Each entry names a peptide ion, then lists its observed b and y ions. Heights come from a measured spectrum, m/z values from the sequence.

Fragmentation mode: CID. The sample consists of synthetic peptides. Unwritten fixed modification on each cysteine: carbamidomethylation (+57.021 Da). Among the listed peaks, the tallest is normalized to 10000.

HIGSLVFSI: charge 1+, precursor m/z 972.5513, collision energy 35
moz:308.1717 | height:200 | ion:b3
moz:366.2024 | height:200 | ion:y3
moz:395.2037 | height:400 | ion:b4
moz:465.2708 | height:100 | ion:y4
moz:508.2878 | height:1801 | ion:b5
moz:607.3562 | height:9199 | ion:b6
moz:722.4083 | height:600 | ion:y7
moz:754.4246 | height:10000 | ion:b7
moz:835.4924 | height:800 | ion:y8
moz:841.4567 | height:6602 | ion:b8

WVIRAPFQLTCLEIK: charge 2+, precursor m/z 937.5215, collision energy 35
moz:286.1550 | height:400 | ion:b2
moz:389.2395 | height:1100 | ion:y3
moz:399.2391 | height:400 | ion:b3
moz:435.7529 | height:200 | ion:b7++
moz:499.7822 | height:700 | ion:b8++
moz:502.3235 | height:1300 | ion:y4
moz:555.3401 | height:4600 | ion:b4
moz:556.3242 | height:3401 | ion:b9++
moz:576.3101 | height:200 | ion:y9++
moz:606.8480 | height:1500 | ion:b10++
moz:624.8365 | height:300 | ion:y10++
moz:626.3773 | height:3601 | ion:b5
moz:660.3550 | height:300 | ion:y11++
moz:662.3542 | height:2500 | ion:y5
moz:686.8633 | height:1600 | ion:b11++
moz:723.4301 | height:200 | ion:b6
moz:738.4056 | height:1000 | ion:y12++
moz:743.4054 | height:2900 | ion:b12++
moz:763.4019 | height:3799 | ion:y6
moz:794.9476 | height:2400 | ion:y13++
moz:807.9267 | height:6602 | ion:b13++
moz:844.4818 | height:900 | ion:y14++
moz:864.4687 | height:3401 | ion:b14++
moz:870.4985 | height:2700 | ion:b7
moz:876.4859 | height:2300 | ion:y7
moz:998.5571 | height:4900 | ion:b8
moz:1004.5445 | height:700 | ion:y8
moz:1111.6411 | height:6499 | ion:b9
moz:1151.6129 | height:400 | ion:y9
moz:1212.6888 | height:5801 | ion:b10
moz:1248.6656 | height:3701 | ion:y10
moz:1319.7028 | height:2700 | ion:y11
moz:1372.7195 | height:2300 | ion:b11
moz:1475.8040 | height:400 | ion:y12
moz:1485.8035 | height:3401 | ion:b12
moz:1588.8879 | height:600 | ion:y13
moz:1614.8461 | height:10000 | ion:b13
moz:1727.9302 | height:2600 | ion:b14

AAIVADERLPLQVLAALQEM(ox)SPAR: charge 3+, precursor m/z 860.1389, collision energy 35
moz:343.2088 | height:1300 | ion:y3
moz:355.2340 | height:100 | ion:b4
moz:417.6924 | height:200 | ion:y7++
moz:430.2408 | height:2700 | ion:y4
moz:470.2665 | height:100 | ion:b9++
moz:474.2344 | height:200 | ion:y8++
moz:509.7529 | height:100 | ion:y9++
moz:518.7929 | height:100 | ion:b10++
moz:541.2980 | height:300 | ion:b6
moz:545.2715 | height:400 | ion:y10++
moz:575.3350 | height:300 | ion:b11++
moz:577.2762 | height:2500 | ion:y5
moz:601.8135 | height:300 | ion:y11++
moz:639.3643 | height:1899 | ion:b12++
moz:651.3477 | height:200 | ion:y12++
moz:670.3406 | height:200 | ion:b7
moz:688.8984 | height:4700 | ion:b13++
moz:706.3188 | height:4500 | ion:y6
moz:715.3770 | height:300 | ion:y13++
moz:745.4405 | height:3601 | ion:b14++
moz:771.9191 | height:400 | ion:y14++
moz:780.9590 | height:8198 | ion:b15++
moz:816.4776 | height:10000 | ion:b16++
moz:820.4454 | height:700 | ion:y15++
moz:826.4418 | height:600 | ion:b8
moz:834.3774 | height:5400 | ion:y7
moz:873.0197 | height:2600 | ion:b17++
moz:876.9875 | height:300 | ion:y16++
moz:937.0489 | height:800 | ion:b18++
moz:939.5258 | height:2000 | ion:b9
moz:947.4615 | height:2800 | ion:y8
moz:955.0380 | height:300 | ion:y17++
moz:1001.5702 | height:3899 | ion:b19++
moz:1018.4986 | height:2100 | ion:y9
moz:1019.5593 | height:1300 | ion:y18++
moz:1036.5786 | height:300 | ion:b10
moz:1075.0879 | height:5200 | ion:b20++
moz:1077.0728 | height:500 | ion:y19++
moz:1089.5358 | height:1600 | ion:y10
moz:1112.5913 | height:500 | ion:y20++
moz:1118.6039 | height:3101 | ion:b21++
moz:1149.6626 | height:500 | ion:b11
moz:1162.1256 | height:400 | ion:y21++
moz:1167.1304 | height:100 | ion:b22++
moz:1202.6198 | height:1500 | ion:y11
moz:1277.7212 | height:400 | ion:b12
moz:1301.6882 | height:100 | ion:y12
moz:1376.7897 | height:500 | ion:b13
moz:1489.8737 | height:300 | ion:b14
moz:1560.9108 | height:400 | ion:b15
moz:1631.9479 | height:400 | ion:b16
moz:1745.0320 | height:300 | ion:b17

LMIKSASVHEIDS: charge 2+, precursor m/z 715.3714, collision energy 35
moz:245.1318 | height:1100 | ion:b2
moz:334.1609 | height:200 | ion:y3
moz:358.2159 | height:600 | ion:b3
moz:463.2035 | height:200 | ion:y4
moz:484.2733 | height:1600 | ion:b9++
moz:486.3109 | height:300 | ion:b4
moz:536.7671 | height:600 | ion:y10++
moz:548.7946 | height:7700 | ion:b10++
moz:573.3429 | height:500 | ion:b5
moz:593.3091 | height:2900 | ion:y11++
moz:600.2624 | height:3501 | ion:y5
moz:605.3367 | height:5000 | ion:b11++
moz:644.3800 | height:1200 | ion:b6
moz:658.8294 | height:800 | ion:y12++
moz:662.8501 | height:10000 | ion:b12++
moz:699.3308 | height:500 | ion:y6
moz:731.4120 | height:300 | ion:b7
moz:786.3629 | height:1200 | ion:y7
moz:830.4804 | height:2700 | ion:b8
moz:857.4000 | height:800 | ion:y8
moz:944.4319 | height:3301 | ion:y9
moz:967.5394 | height:2700 | ion:b9
moz:1072.5270 | height:1600 | ion:y10
moz:1096.5819 | height:1300 | ion:b10
moz:1185.6110 | height:800 | ion:y11
moz:1209.6660 | height:300 | ion:b11

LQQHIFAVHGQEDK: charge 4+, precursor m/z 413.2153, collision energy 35
moz:131.5735 | height:278 | ion:y2++
moz:147.1128 | height:278 | ion:y1
moz:242.1499 | height:972 | ion:b2
moz:254.1373 | height:278 | ion:b4++
moz:262.1397 | height:1111 | ion:y2
moz:288.6348 | height:139 | ion:y5++
moz:310.6794 | height:417 | ion:b5++
moz:357.1643 | height:555 | ion:y6++
moz:358.8663 | height:695 | ion:b9+++
moz:370.2085 | height:278 | ion:b3
moz:381.8646 | height:1250 | ion:y10+++
moz:406.6985 | height:278 | ion:y7++
moz:427.5509 | height:417 | ion:y11+++
moz:442.2170 | height:1111 | ion:y8++
moz:469.2664 | height:139 | ion:b8++
moz:470.2371 | height:2084 | ion:y12+++
moz:501.9161 | height:1805 | ion:b13+++
moz:507.2674 | height:10000 | ion:b4
moz:512.9233 | height:1528 | ion:y13+++
moz:515.7513 | height:4028 | ion:y9++
moz:537.7958 | height:139 | ion:b9++
moz:566.3065 | height:278 | ion:b10++
moz:572.2933 | height:972 | ion:y10++
moz:576.2624 | height:833 | ion:y5
moz:630.3358 | height:417 | ion:b11++
moz:640.8228 | height:278 | ion:y11++
moz:694.8571 | height:139 | ion:b12++
moz:713.3213 | height:278 | ion:y6

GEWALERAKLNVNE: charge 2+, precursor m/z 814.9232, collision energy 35
moz:262.1034 | height:1000 | ion:y2
moz:361.1718 | height:1300 | ion:y3
moz:373.1506 | height:1400 | ion:b3
moz:394.2191 | height:200 | ion:y7++
moz:421.7114 | height:500 | ion:b7++
moz:444.1878 | height:1801 | ion:b4
moz:472.2696 | height:200 | ion:y8++
moz:475.2147 | height:1000 | ion:y4
moz:521.2775 | height:200 | ion:b9++
moz:557.2719 | height:900 | ion:b5
moz:588.2988 | height:1899 | ion:y5
moz:593.3329 | height:500 | ion:y10++
moz:628.8515 | height:1000 | ion:y11++
moz:634.8409 | height:2500 | ion:b11++
moz:684.3751 | height:5898 | ion:b12++
moz:686.3144 | height:1600 | ion:b6
moz:716.3937 | height:1100 | ion:y6
moz:721.8912 | height:6401 | ion:y12++
moz:741.3966 | height:10000 | ion:b13++
moz:786.4125 | height:600 | ion:y13++
moz:787.4308 | height:1400 | ion:y7
moz:842.4155 | height:2300 | ion:b7
moz:913.4526 | height:3601 | ion:b8
moz:943.5320 | height:2700 | ion:y8
moz:1041.5476 | height:9102 | ion:b9
moz:1072.5746 | height:2000 | ion:y9
moz:1154.6317 | height:6401 | ion:b10
moz:1185.6586 | height:1100 | ion:y10
moz:1256.6957 | height:500 | ion:y11
moz:1268.6746 | height:1200 | ion:b11
moz:1367.7430 | height:1000 | ion:b12

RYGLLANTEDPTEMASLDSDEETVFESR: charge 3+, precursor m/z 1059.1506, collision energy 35
moz:369.6927 | height:159 | ion:y6++
moz:391.1936 | height:1904 | ion:y3
moz:490.2773 | height:317 | ion:b4
moz:509.7694 | height:317 | ion:b9++
moz:538.2620 | height:9683 | ion:y4
moz:556.2487 | height:317 | ion:y9++
moz:567.2829 | height:476 | ion:b10++
moz:599.7648 | height:793 | ion:y10++
moz:603.3613 | height:1111 | ion:b5
moz:615.8093 | height:317 | ion:b11++
moz:637.3304 | height:2539 | ion:y5
moz:657.2782 | height:317 | ion:y11++
moz:666.3331 | height:635 | ion:b12++
moz:674.3984 | height:1111 | ion:b6
moz:713.8203 | height:952 | ion:y12++
moz:730.8544 | height:952 | ion:b13++
moz:738.3781 | height:4919 | ion:y6
moz:757.3363 | height:635 | ion:y13++
moz:788.4413 | height:1904 | ion:b7
moz:792.8549 | height:317 | ion:y14++
moz:796.3747 | height:1904 | ion:b14++
moz:831.8932 | height:2539 | ion:b15++
moz:858.3751 | height:2063 | ion:y15++
moz:867.4207 | height:4602 | ion:y7
moz:875.4092 | height:2380 | ion:b16++
moz:889.4890 | height:1587 | ion:b8
moz:922.8964 | height:2380 | ion:y16++
moz:931.9513 | height:2539 | ion:b17++
moz:973.4202 | height:1746 | ion:y17++
moz:989.4648 | height:5557 | ion:b18++
moz:996.4633 | height:3491 | ion:y8
moz:1018.5316 | height:4443 | ion:b9
moz:1021.9466 | height:5396 | ion:y18++
moz:1032.9807 | height:4126 | ion:b19++
moz:1079.4601 | height:476 | ion:y19++
moz:1090.4943 | height:2222 | ion:b20++
moz:1111.4902 | height:3333 | ion:y9
moz:1133.5586 | height:4761 | ion:b10
moz:1143.9813 | height:635 | ion:y20++
moz:1155.0155 | height:1270 | ion:b21++
moz:1194.5052 | height:1270 | ion:y21++
moz:1198.5222 | height:5078 | ion:y10
moz:1219.5369 | height:4761 | ion:b22++
moz:1230.6113 | height:1111 | ion:b11
moz:1251.5266 | height:952 | ion:y22++
moz:1270.0607 | height:3650 | ion:b23++
moz:1287.0452 | height:793 | ion:y23++
moz:1313.5492 | height:10000 | ion:y11
moz:1319.5948 | height:7935 | ion:b24++
moz:1331.6591 | height:952 | ion:b12
moz:1343.5873 | height:2380 | ion:y24++
moz:1393.1290 | height:1270 | ion:b25++
moz:1400.1293 | height:476 | ion:y25++
moz:1426.6333 | height:2063 | ion:y12
moz:1428.6400 | height:1111 | ion:y26++
moz:1457.6504 | height:4761 | ion:b26++
moz:1460.7015 | height:1746 | ion:b13
moz:1501.1664 | height:635 | ion:b27++
moz:1513.6653 | height:3491 | ion:y13
moz:1584.7024 | height:1587 | ion:y14
moz:1591.7421 | height:793 | ion:b14
moz:1662.7792 | height:1270 | ion:b15
moz:1715.7429 | height:635 | ion:y15
moz:1749.8113 | height:476 | ion:b16
moz:1862.8953 | height:317 | ion:b17